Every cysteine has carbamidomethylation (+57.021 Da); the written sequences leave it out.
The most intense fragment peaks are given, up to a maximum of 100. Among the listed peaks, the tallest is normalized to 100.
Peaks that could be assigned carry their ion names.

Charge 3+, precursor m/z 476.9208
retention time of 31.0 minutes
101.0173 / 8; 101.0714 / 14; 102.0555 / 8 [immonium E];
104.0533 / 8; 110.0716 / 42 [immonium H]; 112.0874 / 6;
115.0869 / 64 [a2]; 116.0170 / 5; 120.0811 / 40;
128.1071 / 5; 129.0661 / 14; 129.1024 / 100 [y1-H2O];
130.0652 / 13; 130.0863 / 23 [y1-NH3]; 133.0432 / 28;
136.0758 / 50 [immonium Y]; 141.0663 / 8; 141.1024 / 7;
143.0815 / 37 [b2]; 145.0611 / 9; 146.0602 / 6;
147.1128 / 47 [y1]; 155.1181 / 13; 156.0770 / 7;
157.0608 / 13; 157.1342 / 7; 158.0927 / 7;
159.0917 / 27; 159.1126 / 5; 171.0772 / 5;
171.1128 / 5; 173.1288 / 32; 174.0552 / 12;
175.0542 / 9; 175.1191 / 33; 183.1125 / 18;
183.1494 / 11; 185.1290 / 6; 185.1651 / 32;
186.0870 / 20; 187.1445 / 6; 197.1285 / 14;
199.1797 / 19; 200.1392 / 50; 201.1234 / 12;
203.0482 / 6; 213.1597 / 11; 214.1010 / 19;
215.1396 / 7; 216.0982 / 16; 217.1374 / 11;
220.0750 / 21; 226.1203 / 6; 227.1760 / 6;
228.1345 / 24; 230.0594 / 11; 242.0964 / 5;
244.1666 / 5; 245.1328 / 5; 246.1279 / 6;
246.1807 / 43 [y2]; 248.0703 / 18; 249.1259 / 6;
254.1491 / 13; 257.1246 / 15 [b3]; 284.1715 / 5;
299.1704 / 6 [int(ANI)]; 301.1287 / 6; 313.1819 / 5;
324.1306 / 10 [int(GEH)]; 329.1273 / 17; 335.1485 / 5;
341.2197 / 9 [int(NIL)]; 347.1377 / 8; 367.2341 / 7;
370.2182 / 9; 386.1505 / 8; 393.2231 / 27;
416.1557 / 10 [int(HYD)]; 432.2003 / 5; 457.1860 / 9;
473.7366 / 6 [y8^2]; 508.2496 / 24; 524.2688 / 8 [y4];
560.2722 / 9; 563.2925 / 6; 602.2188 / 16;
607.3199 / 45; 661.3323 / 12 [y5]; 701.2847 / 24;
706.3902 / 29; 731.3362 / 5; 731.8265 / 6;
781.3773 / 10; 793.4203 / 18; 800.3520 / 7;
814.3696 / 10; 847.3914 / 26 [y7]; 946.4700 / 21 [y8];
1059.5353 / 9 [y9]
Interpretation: AANILVGEHYDVK
P(correct): 0.99
Elemental formula: C64H101N17O20; Theoretical neutral mass: 1427.7409 Da; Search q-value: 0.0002; Organism: Elysia crispata; Measured neutral mass: 1427.741 Da; Residues whose order the peaks leave open: G7-E8, Y10-D11
Another precursor seems to contribute: CSVVDFAR (2+, m/z 477.23): y1 = 175.1191 | b2 = 248.0703 | b3 = 347.1377 | y3 = 393.2231 | y4 = 508.2496 | y5 = 607.3199 | y6 = 706.3902 | y7 = 793.4203

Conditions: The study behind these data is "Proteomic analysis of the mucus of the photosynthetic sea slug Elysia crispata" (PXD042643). Organism(s): Elysia crispata. Recorded for this sample: material: mucus; time: adult. Digestion protease: trypsin. Mass spectrometer Q Exactive, fragmentation HCD.